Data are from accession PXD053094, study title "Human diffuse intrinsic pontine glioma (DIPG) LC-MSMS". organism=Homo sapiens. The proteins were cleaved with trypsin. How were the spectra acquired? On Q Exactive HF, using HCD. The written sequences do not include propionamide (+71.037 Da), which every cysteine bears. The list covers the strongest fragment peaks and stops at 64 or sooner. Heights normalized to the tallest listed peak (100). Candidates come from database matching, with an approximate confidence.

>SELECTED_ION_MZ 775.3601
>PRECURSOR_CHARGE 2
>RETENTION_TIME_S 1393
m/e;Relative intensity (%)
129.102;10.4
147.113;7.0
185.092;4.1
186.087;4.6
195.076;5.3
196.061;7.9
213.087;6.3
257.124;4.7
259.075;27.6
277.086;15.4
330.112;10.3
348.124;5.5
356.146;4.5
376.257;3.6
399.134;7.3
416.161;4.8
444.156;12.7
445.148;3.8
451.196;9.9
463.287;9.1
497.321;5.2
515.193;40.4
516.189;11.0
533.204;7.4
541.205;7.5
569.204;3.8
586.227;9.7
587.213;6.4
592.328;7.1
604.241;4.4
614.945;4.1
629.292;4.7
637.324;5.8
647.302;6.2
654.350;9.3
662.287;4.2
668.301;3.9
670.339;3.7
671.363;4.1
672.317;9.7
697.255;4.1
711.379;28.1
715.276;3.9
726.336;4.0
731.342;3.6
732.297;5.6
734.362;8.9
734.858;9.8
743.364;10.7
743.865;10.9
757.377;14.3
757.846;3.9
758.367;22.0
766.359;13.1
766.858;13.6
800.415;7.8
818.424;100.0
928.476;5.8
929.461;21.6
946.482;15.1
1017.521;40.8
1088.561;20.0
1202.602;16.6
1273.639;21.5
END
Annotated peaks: y1 +K (147.113); y3 +TK (376.257); y4 +S (463.287); y5 +E (592.328); y7 +PE (818.424); y8 +Q (946.482); y9 +A (1017.521); y10 +A (1088.561); y11 +N (1202.602); y12 +A (1273.639); y12 2+ (637.324); b2 +EM(+15.99) (277.086); b3 +A (348.124); b5 +NA (533.204); b6 +A (604.241); b7 +Q (732.297); y1-H2O (129.102); y7-H2O (800.415); y8-H2O (928.476); y8-NH3 (929.461); b2-CH4SO (213.087); b2-H2O (259.075); b3-H2O (330.112); b4-H2O (444.156); b5-H2O (515.193); b6-H2O (586.227); b6-NH3 (587.213); b7-CH4SO (668.301); b7-NH3 (715.276); precursor-CH4SO 2+ (743.364); precursor-H2O 2+ (766.359); int AN (186.087); int ANA (257.124); int PEE (356.146); int PEESTK (672.317); precursor-CH4SO 2+ M+1 (743.865); precursor-H2O 2+ M+1 (766.858)
Top hit: EM(+15.99)ANAAQPEESTKK (confidence 99%)
PTMs: oxidation on M2; Theoretical neutral mass: 1548.7090 Da; Error: -2.2 ppm; Intensity explained: 72%; Cleavages seen: 10 of 13; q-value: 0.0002; Organism: Homo sapiens; Precursor neutral mass: 1548.706 Da